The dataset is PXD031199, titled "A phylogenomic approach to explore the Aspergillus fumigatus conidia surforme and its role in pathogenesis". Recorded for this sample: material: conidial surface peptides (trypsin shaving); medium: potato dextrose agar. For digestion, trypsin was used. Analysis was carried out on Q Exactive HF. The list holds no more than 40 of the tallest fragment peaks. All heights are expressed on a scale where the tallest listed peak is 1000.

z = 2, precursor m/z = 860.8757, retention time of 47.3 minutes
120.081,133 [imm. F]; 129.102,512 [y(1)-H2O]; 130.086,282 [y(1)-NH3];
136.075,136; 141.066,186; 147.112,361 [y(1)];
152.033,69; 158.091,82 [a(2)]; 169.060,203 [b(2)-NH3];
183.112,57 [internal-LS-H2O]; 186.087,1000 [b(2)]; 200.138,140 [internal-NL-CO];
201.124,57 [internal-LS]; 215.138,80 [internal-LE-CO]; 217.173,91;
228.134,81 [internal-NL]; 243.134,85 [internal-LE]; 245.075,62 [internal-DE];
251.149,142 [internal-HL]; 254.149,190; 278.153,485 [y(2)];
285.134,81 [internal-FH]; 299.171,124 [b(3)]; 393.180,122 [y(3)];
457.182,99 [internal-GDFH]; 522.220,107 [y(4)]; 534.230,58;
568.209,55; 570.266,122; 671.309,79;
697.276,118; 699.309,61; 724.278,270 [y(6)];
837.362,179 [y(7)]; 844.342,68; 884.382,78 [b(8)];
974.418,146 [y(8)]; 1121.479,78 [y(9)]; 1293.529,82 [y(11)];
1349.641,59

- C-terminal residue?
  K, lysine.

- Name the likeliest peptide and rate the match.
  1) ANLEGDFHLSDEDMK: very high